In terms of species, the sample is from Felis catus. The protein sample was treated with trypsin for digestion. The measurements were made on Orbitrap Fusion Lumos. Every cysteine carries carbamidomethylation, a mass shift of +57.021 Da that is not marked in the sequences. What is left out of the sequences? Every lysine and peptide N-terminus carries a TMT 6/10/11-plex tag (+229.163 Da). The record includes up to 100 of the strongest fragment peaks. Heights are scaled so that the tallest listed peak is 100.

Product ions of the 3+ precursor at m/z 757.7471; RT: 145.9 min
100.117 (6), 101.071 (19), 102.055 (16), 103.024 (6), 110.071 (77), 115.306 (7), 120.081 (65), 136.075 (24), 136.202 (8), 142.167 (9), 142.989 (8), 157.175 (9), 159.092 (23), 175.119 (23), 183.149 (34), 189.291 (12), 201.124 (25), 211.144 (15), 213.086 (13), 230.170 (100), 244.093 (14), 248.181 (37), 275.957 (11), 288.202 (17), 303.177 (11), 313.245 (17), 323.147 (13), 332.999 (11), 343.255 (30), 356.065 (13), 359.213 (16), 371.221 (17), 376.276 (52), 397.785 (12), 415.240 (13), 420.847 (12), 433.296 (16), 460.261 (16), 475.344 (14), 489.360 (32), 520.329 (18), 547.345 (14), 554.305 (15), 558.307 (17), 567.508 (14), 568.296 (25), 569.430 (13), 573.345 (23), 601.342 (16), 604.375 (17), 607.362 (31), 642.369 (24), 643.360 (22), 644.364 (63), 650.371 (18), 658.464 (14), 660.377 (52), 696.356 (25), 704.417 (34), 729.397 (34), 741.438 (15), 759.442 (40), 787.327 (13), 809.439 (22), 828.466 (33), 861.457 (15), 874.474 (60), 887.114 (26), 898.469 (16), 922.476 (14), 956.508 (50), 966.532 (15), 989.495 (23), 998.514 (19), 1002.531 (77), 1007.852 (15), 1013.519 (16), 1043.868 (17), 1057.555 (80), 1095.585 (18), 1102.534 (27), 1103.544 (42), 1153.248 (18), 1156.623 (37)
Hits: {"ETLSVDQLVTFLQHQQR": "99%"}
Modified residues: only the fixed ones; Molecular formula: C97[13C]4H164N27[15N]O31; Theoretical neutral mass: 2270.2222 Da; Mass error: -1.2 ppm; Matched intensity: 42%; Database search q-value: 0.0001; From protein: Phosphoinositide phospholipase C (PLCD1, A0ABI7WPV0); Taxon: Felis catus; Observed mass: 2270.219 Da; Order not fixed by the main ion series: H14-Q15
Annotation:
imm Q: 101.071
imm E: 102.055
imm H: 110.071
imm F: 120.081
y1: 175.119
tag ion: 230.170
y2: 303.177
b1: 359.213
b2: 460.261
y4: 568.296
b3: 573.345
b4-H2O: 642.369
b4: 660.377
y5: 696.356
b5-H2O: 741.438
b5: 759.442
y6: 809.439
b6: 874.474
y7: 956.508
b7: 1002.531
y8: 1057.555
y9: 1156.623